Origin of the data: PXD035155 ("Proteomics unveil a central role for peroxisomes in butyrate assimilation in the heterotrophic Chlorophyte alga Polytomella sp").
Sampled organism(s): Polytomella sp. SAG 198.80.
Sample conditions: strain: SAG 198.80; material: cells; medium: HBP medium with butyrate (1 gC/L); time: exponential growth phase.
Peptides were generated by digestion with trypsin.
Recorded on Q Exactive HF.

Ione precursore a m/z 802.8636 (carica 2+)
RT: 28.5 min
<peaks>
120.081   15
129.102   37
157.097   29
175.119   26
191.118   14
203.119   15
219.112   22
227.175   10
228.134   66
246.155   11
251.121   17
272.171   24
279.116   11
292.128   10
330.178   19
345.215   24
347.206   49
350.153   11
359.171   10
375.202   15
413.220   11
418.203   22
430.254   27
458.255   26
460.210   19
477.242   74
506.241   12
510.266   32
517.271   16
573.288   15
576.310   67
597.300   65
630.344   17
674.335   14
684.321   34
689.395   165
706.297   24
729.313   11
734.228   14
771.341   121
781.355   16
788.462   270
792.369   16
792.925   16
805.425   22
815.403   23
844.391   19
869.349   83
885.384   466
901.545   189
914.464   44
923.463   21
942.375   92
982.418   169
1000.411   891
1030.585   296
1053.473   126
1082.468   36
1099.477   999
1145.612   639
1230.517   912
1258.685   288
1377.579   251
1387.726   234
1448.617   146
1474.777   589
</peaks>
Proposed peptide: GVAFMVDNC[+71.0371]SYTAR (probable, 90%)
PTMs: propionamide on C9
Molecular formula: C68H105N19O22S2
Calculated mass: 1603.7123 Da
Bonds covered: 12 of 13
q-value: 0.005
Precursor neutral mass: 1603.713 Da
Annotation:
y9: 1099.48
y10: 1230.52
y8: 1000.41
y7: 885.38
y11: 1377.58
y12: 1448.62
y6: 771.34
b3: 228.13
y5: 597.30
y3: 347.21
a2: 129.10
y4: 510.27
b2: 157.10
y1: 175.12
internal-AF: 219.11
y3-NH3: 330.18
internal-FM-CO: 251.12
b4: 375.20
Imm-F: 120.08
internal-AF-CO: 191.12
b5: 506.24
internal-AFM: 350.15
y2: 246.16
internal-FM: 279.12